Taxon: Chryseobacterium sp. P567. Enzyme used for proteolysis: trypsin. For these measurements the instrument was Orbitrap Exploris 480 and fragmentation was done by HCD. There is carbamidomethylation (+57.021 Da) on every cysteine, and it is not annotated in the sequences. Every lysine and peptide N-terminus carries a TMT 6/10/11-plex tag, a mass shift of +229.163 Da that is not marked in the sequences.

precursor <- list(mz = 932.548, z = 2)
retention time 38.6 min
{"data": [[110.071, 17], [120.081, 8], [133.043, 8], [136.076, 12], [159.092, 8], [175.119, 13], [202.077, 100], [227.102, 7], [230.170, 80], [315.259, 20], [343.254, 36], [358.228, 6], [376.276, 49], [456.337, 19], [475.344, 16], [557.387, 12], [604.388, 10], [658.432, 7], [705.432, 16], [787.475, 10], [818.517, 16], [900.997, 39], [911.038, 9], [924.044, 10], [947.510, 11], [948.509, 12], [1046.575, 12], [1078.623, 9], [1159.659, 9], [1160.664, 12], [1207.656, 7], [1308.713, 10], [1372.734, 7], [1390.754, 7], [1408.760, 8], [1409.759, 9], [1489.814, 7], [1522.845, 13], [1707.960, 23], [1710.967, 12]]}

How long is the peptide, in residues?
Number of residues: 12.

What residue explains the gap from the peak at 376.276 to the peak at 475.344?
A residue mass of 99.068, that of valine (V), matches the observed gap of 99.068.

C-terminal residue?
K, lysine.

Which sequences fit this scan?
{"LLTTECVITEVK": 0.99}

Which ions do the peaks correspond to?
{"376.276": "y1", "475.344": "y2", "604.388": "y3", "705.432": "y4", "818.517": "y5", "1408.760": "y10", "343.254": "b1", "456.337": "b2", "557.387": "b3", "658.432": "b4", "787.475": "b5", "947.510": "b6", "1046.575": "b7", "1159.659": "b8", "1390.754": "y10-H2O", "315.259": "a1", "133.043": "Imm-C(cam)", "230.170": "whole tag", "948.509": "b6 iso1", "1160.664": "b8 iso1", "1409.759": "y10 iso1"}